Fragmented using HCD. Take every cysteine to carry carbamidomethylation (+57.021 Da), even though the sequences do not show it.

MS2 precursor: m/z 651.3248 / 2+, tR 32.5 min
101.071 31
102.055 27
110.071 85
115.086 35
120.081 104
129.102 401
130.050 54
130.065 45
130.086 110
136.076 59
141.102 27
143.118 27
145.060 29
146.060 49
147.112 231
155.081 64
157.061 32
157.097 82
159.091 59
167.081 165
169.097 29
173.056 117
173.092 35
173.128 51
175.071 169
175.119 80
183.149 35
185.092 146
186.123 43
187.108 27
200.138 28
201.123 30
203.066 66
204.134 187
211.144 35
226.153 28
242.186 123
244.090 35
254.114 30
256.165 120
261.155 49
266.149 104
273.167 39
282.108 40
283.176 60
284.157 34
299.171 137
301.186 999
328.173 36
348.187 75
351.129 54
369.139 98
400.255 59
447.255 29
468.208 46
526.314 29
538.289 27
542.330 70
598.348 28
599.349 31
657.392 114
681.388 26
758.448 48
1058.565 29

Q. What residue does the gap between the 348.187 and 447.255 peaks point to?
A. Here the gap is 99.068, a match for valine (V) with its residue mass of 99.068.

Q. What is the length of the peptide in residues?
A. Residue count: 13.

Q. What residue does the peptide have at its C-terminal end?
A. Lysine (K).

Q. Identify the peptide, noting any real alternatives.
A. DGAGGWTPLVSNK, secure

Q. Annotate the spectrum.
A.
* 129.102 = y1-H2O
* 130.086 = y1-NH3
* 145.060 = a2
* 147.112 = y1
* 159.091 = imm(W)
* 173.056 = b2
* 244.090 = b3
* 261.155 = y2
* 348.187 = y3
* 447.255 = y4
* 542.330 = y5-H2O
* 657.392 = y6
* 1058.565 = y10

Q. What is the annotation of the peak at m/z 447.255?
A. The peak at m/z 447.255 is y4: the last 4 residues (VSNK), charge 1+.

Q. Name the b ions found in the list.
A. b2 and b3.

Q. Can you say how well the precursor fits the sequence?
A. Computed m/z 651.3279, giving -4.7 ppm error.

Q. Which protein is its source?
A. Contactin-associated protein-like 3B (CNTNAP3B, Q96NU0), residues 65 to 77; it is shared, with other genes numbering 1.